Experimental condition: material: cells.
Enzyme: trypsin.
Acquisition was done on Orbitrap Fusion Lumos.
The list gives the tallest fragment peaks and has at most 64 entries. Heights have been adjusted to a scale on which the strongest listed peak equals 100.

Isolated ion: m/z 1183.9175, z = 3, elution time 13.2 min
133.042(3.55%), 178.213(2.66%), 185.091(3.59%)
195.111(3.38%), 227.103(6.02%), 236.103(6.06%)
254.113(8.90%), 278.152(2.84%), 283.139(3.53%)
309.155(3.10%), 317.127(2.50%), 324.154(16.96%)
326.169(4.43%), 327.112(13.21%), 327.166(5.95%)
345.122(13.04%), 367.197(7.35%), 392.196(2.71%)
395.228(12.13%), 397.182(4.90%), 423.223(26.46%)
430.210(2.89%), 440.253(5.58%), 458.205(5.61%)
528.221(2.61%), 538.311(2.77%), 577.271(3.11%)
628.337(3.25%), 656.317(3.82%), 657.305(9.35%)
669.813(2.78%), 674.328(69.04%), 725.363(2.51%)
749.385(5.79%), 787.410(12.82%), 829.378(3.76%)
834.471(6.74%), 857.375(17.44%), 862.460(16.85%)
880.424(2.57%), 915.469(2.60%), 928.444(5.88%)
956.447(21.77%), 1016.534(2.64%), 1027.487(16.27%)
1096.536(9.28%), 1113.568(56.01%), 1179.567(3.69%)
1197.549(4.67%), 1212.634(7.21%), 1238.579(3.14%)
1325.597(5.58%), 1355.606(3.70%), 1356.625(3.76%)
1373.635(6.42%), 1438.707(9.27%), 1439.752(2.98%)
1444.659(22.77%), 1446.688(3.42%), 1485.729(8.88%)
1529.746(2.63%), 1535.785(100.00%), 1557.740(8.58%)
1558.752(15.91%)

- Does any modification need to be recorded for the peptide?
  Yes. To report: carbamidomethylation on C18.

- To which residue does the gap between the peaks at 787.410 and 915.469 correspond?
  It works out to 128.059, which fits glutamine (Q) (residue mass 128.059).

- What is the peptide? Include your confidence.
  INSFEEHVASTSAALPSC[Carbamidomethyl]LPPEVPTQLPGQNMK 0.99

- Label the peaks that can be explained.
  133.042 immonium C(cam), 185.091 int(PS), 195.111 int(PP), 227.103 int(PE), 278.152 y2, 283.139 int(PGQ), 309.155 int(PTQ-H2O), 324.154 int(PPE), 326.169 int(PEV), 327.112 int(PSC[Carbamidomethyl]-H2O), 327.166 int(PTQ), 345.122 int(PSC[Carbamidomethyl]), 392.196 y3, 397.182 int(PGQN), 423.223 int(PPEV), 458.205 int(LPSC[Carbamidomethyl]), 528.221 int(PGQNM), 577.271 y5, 657.305 y6-NH3, 674.328 y6, 787.410 y7, 829.378 a7, 857.375 b7, 915.469 y8, 928.444 a8, 956.447 b8, 1027.487 b9, 1096.536 y10-NH3, 1113.568 y10, 1197.549 b11-H2O, 1212.634 y11, 1355.606 b13-H2O, 1373.635 b13, 1438.707 b27^2+, 1444.659 b14, 1529.746 a15, 1535.785 y14, 1557.740 b15, 1558.752 b15 iso1

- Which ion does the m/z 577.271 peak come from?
  The peak at m/z 577.271 is y5: the last 5 residues (GQNMK), charge 1+.